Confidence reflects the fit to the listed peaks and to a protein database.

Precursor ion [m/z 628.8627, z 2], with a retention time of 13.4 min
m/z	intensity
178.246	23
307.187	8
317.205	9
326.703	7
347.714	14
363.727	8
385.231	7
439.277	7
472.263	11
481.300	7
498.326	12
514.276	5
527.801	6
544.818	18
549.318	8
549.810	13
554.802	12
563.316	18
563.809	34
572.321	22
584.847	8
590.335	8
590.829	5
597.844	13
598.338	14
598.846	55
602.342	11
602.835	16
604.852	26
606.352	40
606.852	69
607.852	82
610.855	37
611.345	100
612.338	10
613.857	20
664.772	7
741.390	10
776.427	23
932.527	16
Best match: APRRGRGSSTVL - strong, 90%
PTMs: none
Calculated monoisotopic mass: 1255.7109 Da
Error: -0.1 ppm
Explained intensity: 14%
Bond coverage: 5 of 11
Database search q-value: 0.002
From protein: Transmembrane protein 80 (TMEM80, Q96HE8)
Residues: 3-14
Order not shown by the fragments: A1-P2, G5-R6, G7-V11
Identified fragments: b3-18 (307.187), b6^2 (347.714), b4 (481.300), y10^2 (544.818), b11-17^2 (554.802), b11^2 (563.316), y8 (776.427), y9 (932.527)

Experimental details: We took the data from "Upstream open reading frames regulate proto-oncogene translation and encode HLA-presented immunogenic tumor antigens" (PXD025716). Material from Homo sapiens was analysed. The sample: material: CD34-enriched hematopoietic progenitor cells from mobilized blood; clinical group: benign (no hematological malignancy); extract: HLA class I peptides (W6/32 immunoaffinity); method: nano-LC-MS/MS, Orbitrap Fusion Lumos, CID, positive. Protease: none. Precursor fragmentation: CID.